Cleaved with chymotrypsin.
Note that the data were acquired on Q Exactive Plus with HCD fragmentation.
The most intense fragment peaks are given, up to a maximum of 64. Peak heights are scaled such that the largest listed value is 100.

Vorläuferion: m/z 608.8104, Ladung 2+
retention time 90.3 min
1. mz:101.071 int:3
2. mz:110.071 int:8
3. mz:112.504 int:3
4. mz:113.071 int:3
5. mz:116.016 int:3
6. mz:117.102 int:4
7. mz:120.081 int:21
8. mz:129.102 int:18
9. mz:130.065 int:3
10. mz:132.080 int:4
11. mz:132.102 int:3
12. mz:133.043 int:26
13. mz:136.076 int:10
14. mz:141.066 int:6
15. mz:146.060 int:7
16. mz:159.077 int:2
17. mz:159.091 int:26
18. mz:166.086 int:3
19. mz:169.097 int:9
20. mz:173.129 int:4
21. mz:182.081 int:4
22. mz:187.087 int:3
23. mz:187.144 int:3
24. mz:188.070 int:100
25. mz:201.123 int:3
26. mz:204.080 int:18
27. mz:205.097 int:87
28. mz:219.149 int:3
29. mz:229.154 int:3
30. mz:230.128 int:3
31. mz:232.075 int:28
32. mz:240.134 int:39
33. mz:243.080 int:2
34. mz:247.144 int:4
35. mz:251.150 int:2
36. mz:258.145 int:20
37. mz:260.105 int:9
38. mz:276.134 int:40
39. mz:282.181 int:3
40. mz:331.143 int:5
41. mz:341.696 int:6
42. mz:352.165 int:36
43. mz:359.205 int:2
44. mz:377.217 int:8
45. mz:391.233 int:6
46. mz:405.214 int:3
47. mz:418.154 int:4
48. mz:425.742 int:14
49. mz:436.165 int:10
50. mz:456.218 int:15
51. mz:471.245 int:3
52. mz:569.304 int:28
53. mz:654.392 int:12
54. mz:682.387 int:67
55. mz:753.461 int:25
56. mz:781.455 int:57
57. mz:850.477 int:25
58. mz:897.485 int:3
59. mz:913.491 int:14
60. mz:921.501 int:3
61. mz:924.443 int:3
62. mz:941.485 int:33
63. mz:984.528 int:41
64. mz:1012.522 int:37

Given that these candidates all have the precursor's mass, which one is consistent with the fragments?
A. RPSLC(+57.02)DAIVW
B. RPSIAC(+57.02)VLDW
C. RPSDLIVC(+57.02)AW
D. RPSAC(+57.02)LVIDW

Select C (RPSDLIVC(+57.02)AW). Count of matched b and y ions: 2 for A, 3 for B, 12 for C and 3 for D.

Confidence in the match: 0.99
Assigned peaks: imm C(cam) 133.04, imm W 159.09, y_1-H2O 187.09, int. C(+57.02)A-CO 204.08, y_1 205.10, int. C(+57.02)A 232.08, int. VC(+57.02) 260.11, y_2 276.13, int. VC(+57.02)A 331.14, b_6²⁺ 341.70, b_7²⁺ 391.23, y_3-H2O 418.15, y_3 436.17, b_4 456.22, b_8²⁺ 471.25, b_5 569.30, a_6 654.39, b_6 682.39, a_7 753.46, b_7 781.46, a_8 913.49, b_8 941.49, a_9 984.53, b_9 1012.52